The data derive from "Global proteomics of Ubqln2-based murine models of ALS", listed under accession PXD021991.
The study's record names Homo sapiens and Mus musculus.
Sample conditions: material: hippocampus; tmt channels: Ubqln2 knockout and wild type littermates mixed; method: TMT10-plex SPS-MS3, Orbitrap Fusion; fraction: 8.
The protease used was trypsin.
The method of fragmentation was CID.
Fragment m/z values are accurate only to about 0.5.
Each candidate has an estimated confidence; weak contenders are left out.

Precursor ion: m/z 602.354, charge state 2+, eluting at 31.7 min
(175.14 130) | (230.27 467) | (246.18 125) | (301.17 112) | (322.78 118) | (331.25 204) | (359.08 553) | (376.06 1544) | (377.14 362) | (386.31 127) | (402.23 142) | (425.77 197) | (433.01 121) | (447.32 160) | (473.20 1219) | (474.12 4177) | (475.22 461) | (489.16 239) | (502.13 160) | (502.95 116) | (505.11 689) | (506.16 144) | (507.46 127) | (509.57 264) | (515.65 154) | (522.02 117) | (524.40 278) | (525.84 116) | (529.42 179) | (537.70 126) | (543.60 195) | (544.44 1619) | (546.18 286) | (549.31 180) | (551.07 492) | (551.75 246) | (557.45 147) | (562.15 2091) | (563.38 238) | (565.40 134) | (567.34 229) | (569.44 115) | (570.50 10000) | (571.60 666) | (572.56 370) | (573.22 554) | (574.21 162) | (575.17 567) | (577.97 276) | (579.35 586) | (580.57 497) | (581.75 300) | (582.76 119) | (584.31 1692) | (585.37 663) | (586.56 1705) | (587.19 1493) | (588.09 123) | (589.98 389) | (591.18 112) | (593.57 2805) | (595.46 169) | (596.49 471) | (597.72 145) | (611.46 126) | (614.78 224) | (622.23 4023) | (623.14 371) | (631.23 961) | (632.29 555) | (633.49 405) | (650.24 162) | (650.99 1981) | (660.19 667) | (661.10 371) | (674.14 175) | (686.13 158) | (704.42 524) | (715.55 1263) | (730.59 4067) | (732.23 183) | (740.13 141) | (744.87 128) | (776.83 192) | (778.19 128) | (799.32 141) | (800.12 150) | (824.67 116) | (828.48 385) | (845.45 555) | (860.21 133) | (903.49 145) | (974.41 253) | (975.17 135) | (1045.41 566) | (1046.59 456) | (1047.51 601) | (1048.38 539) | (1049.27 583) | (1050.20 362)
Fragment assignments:
331.25	a1
376.06	y1
377.14	y1 iso1
474.12	b2
475.22	b2 iso1
544.44	y3
573.22	b3
574.21	b3 iso1
593.57	precursor-H2O^2+
631.23	y4
660.19	b4
661.10	b4 iso1
730.59	y5
845.45	y6
Candidate peptides:
  [TMT6plex]-EDVSPAK[TMT6plex] [probable, 95%]
PTMs: a TMT 6/10/11-plex tag on the N-terminus and a TMT 6/10/11-plex tag on K7; Molecular formula: C47[13C]8H92N10[15N]2O17; Theoretical neutral mass: 1202.6912 Da; Cleavages seen: 5 of 6; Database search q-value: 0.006; Taxon: Mus musculus; Observed mass: 1202.693 Da; Order not fixed by the main ion series: P5-A6